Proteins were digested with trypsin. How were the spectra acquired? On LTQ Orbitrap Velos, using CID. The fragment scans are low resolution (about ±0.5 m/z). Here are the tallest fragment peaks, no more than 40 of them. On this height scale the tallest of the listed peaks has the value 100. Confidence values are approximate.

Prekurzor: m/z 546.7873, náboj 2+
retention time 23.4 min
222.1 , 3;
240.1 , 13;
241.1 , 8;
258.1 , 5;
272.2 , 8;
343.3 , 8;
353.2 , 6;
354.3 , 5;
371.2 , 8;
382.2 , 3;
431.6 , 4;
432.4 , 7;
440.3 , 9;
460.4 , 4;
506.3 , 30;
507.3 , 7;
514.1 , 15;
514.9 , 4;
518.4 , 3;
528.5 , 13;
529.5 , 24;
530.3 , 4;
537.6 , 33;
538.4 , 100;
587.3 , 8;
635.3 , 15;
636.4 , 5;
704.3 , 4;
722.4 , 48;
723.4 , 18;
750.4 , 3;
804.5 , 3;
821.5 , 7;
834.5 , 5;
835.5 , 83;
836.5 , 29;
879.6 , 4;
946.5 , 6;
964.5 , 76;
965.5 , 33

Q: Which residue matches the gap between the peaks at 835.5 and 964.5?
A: Observed 129.0, residue mass 129.0, matched to glutamate (E).

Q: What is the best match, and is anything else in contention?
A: KELSEYAPR
Reliability: 0.99

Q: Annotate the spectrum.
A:
835.5 → y7
964.5 → y8
722.4 → y6
537.6 → parent-H2O 2+
965.5 → y8 13C
506.3 → y4
836.5 → y7 13C
723.4 → y6 13C
635.3 → y5
240.1 → b2-H2O
440.3 → b4-H2O
587.3 → b5
371.2 → b3
272.2 → y2
507.3 → y4 13C
821.5 → b7
353.2 → b3-H2O
946.5 → y8-H2O
258.1 → b2
636.4 → y5 13C
704.3 → y6-H2O
750.4 → b6
804.5 → b7-NH3

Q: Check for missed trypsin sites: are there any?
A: 1, namely after K1.